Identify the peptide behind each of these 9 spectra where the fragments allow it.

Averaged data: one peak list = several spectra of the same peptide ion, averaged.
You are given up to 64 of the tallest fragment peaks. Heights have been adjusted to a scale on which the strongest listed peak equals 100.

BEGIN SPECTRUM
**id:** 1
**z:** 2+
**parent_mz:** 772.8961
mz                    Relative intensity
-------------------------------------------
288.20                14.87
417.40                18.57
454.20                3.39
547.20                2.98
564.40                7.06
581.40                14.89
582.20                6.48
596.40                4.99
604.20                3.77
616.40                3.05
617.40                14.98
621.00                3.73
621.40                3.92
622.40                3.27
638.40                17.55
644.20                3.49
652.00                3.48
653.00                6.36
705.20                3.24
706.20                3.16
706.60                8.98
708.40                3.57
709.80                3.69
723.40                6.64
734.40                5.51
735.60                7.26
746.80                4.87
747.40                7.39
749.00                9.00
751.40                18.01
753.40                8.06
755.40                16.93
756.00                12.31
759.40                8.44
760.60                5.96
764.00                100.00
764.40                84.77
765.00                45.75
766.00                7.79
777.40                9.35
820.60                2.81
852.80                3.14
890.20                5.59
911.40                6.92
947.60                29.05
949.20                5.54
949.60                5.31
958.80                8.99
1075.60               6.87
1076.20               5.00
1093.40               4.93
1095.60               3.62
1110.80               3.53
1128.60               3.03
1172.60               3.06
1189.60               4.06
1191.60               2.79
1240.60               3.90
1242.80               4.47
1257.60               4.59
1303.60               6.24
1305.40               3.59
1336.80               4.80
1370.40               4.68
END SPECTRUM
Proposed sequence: QINNQGIC[Carbamidomethyl]SLEIR [0.99]
Share of listed intensity explained: 43%
Peaks accounted for:
mz,ion
288.20,y2
417.40,y3
581.40,b5-NH3
617.40,y5
638.40,b6-NH3
751.40,b7-NH3
759.40,y6-H2O
764.00,prec-H2O++
777.40,y6
911.40,b8-NH3
947.60,y8
1075.60,y9
1128.60,b10
1172.60,y10-NH3
1189.60,y10
1240.60,b11-NH3
1257.60,b11
1303.60,y11

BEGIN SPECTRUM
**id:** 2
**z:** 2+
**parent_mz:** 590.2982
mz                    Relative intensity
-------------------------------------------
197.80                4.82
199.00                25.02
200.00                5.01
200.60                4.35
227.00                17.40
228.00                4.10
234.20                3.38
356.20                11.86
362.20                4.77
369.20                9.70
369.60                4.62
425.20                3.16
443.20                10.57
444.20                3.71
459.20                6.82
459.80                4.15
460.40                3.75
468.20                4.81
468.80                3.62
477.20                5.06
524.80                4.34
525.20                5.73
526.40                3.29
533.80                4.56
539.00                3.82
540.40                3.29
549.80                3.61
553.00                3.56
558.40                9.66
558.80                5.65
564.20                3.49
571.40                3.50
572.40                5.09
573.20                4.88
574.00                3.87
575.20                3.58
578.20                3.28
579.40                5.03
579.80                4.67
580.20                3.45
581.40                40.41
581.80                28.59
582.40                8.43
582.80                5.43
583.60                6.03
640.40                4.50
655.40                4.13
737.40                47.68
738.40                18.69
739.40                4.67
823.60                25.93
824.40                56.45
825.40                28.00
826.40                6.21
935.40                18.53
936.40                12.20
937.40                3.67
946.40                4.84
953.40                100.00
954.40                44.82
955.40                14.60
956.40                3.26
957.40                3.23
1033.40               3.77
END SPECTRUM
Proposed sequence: LIESPDYQSK [0.99]
Share of listed intensity explained: 63%
Peaks accounted for:
mz,ion
227.00,b2
234.20,y2
356.20,b3
362.20,y3
369.20,y6++
425.20,b4-H2O
443.20,b4
444.20,b4 iso1
477.20,y8++
525.20,y4
533.80,y9++
540.40,b5
581.40,prec-H2O++
640.40,y5
655.40,b6
737.40,y6
738.40,y6 iso1
824.40,y7
825.40,y7 iso1
935.40,y8-H2O
946.40,b8
953.40,y8
954.40,y8 iso1
1033.40,b9

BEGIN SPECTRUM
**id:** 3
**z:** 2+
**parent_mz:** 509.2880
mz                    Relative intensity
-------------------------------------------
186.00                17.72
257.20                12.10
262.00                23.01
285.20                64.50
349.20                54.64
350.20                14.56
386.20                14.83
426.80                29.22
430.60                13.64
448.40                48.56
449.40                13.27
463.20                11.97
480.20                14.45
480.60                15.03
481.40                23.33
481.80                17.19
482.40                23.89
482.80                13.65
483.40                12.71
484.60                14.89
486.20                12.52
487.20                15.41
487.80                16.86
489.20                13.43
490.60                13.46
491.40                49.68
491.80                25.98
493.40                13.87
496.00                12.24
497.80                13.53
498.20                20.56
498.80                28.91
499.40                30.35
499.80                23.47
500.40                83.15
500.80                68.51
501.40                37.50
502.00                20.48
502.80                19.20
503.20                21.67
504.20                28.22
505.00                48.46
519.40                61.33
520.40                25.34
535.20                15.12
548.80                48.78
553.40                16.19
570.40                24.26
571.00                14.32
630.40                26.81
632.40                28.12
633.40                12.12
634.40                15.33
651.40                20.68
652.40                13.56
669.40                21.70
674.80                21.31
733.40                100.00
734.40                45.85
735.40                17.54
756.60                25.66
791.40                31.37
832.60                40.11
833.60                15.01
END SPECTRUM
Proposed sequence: NAVTIAVSSR [0.99]
Share of listed intensity explained: 44%
Peaks accounted for:
mz,ion
257.20,a3
285.20,b3
349.20,y3
350.20,y3 iso1
386.20,b4
448.40,y4
449.40,y4 iso1
481.40,b5-H2O
499.40,b5
500.40,prec-H2O++
519.40,y5
520.40,y5 iso1
553.40,b6-NH3
570.40,b6
632.40,y6
633.40,y6 iso1
669.40,b7
733.40,y7
734.40,y7 iso1
832.60,y8
833.60,y8 iso1

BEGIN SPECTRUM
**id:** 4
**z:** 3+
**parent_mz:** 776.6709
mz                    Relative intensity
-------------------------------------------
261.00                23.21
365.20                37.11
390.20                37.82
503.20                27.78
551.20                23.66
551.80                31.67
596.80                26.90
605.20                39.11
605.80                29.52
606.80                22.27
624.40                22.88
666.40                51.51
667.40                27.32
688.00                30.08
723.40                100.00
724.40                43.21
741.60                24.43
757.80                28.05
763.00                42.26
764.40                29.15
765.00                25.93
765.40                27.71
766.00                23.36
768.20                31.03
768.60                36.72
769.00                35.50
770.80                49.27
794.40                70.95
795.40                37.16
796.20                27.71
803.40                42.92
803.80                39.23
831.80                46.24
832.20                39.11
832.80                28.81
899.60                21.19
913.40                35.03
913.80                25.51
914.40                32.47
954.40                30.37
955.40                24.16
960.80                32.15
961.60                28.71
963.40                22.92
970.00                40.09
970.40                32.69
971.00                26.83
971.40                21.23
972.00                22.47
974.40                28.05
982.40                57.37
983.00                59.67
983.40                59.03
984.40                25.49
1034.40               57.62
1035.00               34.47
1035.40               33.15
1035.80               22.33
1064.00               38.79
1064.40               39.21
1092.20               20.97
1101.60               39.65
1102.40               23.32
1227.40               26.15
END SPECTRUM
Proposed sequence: NSYPGM[Oxidation]ITDTMFC[Carbamidomethyl]AGYLEGGK [0.60]; NSYPGMITDTM[Oxidation]FC[Carbamidomethyl]AGYLEGGK [0.40]
These differ only in where the modification sits.
Peaks accounted for (first sequence):
mz,ion
365.20,b3
390.20,y4
503.20,y5
551.20,y10++
666.40,y6
688.00,b12++
723.40,y7
724.40,y7 iso1
768.20,b13++
770.80,prec-H2O+++
794.40,y8
795.40,y8 iso1
803.40,b14++
831.80,b15++ or y15++
913.40,b16++
954.40,y9
970.00,b17++
982.40,y18++
1034.40,b18++
1064.40,y19++
1101.60,y10
1102.40,y10 iso1
1227.40,b11

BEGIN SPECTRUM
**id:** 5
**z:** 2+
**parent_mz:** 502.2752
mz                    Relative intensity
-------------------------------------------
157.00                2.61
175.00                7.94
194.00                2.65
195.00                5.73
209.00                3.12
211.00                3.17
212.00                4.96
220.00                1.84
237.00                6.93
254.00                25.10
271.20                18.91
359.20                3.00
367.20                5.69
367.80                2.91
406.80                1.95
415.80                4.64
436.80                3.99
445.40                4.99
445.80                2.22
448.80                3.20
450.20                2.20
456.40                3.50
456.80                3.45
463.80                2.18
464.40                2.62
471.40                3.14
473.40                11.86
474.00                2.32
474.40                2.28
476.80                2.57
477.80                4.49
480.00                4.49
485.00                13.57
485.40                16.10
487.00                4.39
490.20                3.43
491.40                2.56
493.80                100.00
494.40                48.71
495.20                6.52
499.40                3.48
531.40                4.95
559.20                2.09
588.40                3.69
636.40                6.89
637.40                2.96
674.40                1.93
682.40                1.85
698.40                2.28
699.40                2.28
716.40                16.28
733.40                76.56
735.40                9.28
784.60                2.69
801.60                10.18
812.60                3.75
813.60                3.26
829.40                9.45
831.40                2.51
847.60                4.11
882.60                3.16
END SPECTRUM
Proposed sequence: NRPYGQLR [0.99]
Share of listed intensity explained: 37%
Peaks accounted for:
mz,ion
254.00,b2-NH3
271.20,b2
456.40,y4-NH3
473.40,y4
531.40,b4
588.40,b5
636.40,y5
637.40,y5 iso1
698.40,b6-H2O
699.40,b6-NH3
716.40,b6
733.40,y6
801.60,a7
829.40,b7

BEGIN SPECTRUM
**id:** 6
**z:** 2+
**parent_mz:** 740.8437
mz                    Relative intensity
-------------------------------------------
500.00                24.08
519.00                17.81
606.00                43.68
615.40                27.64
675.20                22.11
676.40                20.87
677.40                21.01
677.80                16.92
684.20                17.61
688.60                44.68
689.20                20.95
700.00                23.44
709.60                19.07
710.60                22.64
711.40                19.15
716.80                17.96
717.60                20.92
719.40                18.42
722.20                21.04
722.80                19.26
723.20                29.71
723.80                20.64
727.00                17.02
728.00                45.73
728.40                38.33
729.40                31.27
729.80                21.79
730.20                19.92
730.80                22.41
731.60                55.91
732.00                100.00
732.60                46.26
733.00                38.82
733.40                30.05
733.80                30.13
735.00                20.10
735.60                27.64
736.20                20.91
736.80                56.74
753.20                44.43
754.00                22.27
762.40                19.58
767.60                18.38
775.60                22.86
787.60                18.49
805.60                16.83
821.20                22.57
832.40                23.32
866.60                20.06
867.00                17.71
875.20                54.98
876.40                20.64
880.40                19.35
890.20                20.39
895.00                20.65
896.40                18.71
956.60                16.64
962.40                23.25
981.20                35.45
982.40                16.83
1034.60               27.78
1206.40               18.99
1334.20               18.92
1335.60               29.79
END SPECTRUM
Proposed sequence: [Acetyl]-AATDVDIFSNEEK [0.99]
Share of listed intensity explained: 25%
Taxon: Danio rerio
Peaks accounted for:
mz,ion
500.00,b5
519.00,y4
606.00,y5
684.20,y12++
728.00,b7
732.00,prec-H2O++
753.20,y6
875.20,b8
962.40,b9
981.20,y8
1334.20,b12

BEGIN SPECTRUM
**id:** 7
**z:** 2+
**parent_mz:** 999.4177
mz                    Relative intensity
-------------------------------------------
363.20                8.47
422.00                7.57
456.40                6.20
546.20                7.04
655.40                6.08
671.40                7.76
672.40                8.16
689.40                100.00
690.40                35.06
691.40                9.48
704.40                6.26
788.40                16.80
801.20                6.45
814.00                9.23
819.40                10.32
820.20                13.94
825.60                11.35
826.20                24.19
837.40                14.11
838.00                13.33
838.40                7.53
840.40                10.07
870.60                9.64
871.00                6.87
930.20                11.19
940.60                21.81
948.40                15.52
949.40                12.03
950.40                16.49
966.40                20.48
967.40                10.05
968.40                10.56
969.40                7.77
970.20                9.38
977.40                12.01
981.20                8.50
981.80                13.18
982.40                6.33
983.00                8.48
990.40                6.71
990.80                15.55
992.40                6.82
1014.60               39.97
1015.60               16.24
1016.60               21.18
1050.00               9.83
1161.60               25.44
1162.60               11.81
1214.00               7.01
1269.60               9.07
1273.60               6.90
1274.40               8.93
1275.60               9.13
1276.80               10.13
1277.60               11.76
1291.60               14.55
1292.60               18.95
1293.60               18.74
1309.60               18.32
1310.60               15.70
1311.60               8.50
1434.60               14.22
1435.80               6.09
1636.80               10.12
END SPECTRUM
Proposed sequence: ESSEMGTDFPEVPNDESK [0.90]
Share of listed intensity explained: 47%
Peaks accounted for:
mz,ion
363.20,y3
546.20,b5-H2O
671.40,y6-H2O
672.40,y6-NH3
689.40,y6
690.40,y6 iso1
704.40,b7-H2O
788.40,y7
819.40,b8-H2O
837.40,b8
966.40,b9-H2O
967.40,b9-H2O iso1
990.80,prec-H2O++
1014.60,y9
1015.60,y9 iso1
1161.60,y10
1162.60,y10 iso1
1291.60,b12-H2O
1309.60,b12
1310.60,b12 iso1
1434.60,y13

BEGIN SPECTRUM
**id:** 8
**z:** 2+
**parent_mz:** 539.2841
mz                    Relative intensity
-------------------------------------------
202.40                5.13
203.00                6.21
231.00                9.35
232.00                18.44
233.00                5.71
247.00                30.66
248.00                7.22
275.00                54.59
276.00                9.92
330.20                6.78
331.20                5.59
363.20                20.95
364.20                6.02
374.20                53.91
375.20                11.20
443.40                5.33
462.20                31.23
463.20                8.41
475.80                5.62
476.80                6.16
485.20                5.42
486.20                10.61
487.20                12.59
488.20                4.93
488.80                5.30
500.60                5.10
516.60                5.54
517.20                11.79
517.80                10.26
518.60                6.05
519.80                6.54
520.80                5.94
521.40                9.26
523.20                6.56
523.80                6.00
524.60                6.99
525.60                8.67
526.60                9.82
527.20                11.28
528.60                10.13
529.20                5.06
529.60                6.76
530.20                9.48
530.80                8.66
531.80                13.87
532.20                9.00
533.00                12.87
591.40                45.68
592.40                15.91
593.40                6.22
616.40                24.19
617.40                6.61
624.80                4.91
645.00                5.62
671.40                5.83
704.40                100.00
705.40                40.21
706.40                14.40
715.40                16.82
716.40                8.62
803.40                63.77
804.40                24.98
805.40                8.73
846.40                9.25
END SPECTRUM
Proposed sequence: MDKSELVQK [0.98]
Share of listed intensity explained: 56%
Peaks accounted for:
mz,ion
247.00,b2
275.00,y2
374.20,y3
462.20,b4
463.20,b4 iso1
487.20,y4
488.20,y4 iso1
530.20,prec-H2O++
591.40,b5
592.40,b5 iso1
616.40,y5
617.40,y5 iso1
704.40,b6
705.40,b6 iso1
803.40,b7
804.40,b7 iso1

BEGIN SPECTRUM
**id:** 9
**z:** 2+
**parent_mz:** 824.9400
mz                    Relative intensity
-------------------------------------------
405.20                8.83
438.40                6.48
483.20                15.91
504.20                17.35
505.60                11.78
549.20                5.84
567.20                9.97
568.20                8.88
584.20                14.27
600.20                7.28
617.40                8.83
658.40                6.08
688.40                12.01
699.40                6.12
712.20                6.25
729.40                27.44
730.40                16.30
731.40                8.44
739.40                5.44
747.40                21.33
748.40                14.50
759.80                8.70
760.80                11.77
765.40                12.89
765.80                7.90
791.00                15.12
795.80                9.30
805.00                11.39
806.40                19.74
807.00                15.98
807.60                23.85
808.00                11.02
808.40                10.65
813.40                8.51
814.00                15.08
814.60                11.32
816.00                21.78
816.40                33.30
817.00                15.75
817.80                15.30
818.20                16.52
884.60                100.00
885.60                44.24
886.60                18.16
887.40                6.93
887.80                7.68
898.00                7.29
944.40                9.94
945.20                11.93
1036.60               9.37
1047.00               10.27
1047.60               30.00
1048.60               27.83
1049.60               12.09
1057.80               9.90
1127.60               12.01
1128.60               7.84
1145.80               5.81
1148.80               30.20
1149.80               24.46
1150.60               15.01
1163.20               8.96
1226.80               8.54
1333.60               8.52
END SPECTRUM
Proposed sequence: ESVNATYPVAIVMVR [0.99]
Share of listed intensity explained: 45%
Peaks accounted for:
mz,ion
405.20,y3
483.20,b5-H2O
504.20,y4
584.20,b6-H2O
600.20,y5-NH3
617.40,y5
658.40,y12-H2O++
688.40,y6
747.40,b7-H2O
765.40,b7
816.40,prec-H2O++
884.60,y8
885.60,y8 iso1
944.40,b9-NH3
1047.60,y9
1127.60,b11-H2O
1145.80,b11
1148.80,y10
1149.80,y10 iso1
1226.80,b12-H2O
1333.60,y12

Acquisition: The sample material stems from Danio rerio. Fragment ions were generated by CID. Low-resolution MS/MS; allow 0.5 m/z on fragment masses.